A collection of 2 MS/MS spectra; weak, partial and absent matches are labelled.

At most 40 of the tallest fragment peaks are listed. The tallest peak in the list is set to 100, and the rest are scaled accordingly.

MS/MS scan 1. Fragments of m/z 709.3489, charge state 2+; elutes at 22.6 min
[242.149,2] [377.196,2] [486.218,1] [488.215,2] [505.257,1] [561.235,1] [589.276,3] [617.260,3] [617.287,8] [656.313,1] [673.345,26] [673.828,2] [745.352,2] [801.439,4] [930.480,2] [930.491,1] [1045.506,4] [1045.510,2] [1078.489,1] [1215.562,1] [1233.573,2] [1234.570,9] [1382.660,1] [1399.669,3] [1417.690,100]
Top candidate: AIGMDEKPAQAMR
P(correct): 99%
Could also be: none in contention
Backbone bonds with an ion: 9 of 12
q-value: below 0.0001
Interpreted peaks: 242.149 is b3 | 377.196 is y3 | 488.215 is b5 | 505.257 is y4 | 617.260 is b6 | 617.287 is y11++ | 656.313 is y6-NH3 | 673.345 is y6 | 673.828 is y12++ | 745.352 is b7 | 801.439 is y7 | 930.480 is y8 | 1045.510 is y9 | 1215.562 is y11-H2O | 1233.573 is y11 | 1417.690 is precursor

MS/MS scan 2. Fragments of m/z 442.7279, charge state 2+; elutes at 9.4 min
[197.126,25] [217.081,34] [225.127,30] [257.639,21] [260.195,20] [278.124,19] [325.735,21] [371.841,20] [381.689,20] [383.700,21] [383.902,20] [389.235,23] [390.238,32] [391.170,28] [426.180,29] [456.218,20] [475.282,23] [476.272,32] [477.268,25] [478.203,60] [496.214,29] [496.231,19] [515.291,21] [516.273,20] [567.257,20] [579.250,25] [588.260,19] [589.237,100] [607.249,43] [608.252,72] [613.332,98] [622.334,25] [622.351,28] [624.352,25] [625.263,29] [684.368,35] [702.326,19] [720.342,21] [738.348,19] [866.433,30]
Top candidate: FFSNEIK
P(correct): 80%
Could also be: none in contention
Interpreted peaks: 260.195 is y2 | 389.235 is y3 | 478.203 is b4-H2O | 496.214 is b4 | 607.249 is b5-H2O | 625.263 is b5 | 720.342 is b6-H2O | 738.348 is b6

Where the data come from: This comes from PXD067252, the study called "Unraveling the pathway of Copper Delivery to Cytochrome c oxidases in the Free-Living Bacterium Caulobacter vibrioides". The sample comes from Caulobacter vibrioides NA1000. The proteins had been digested by trypsin. Acquired on timsTOF Pro.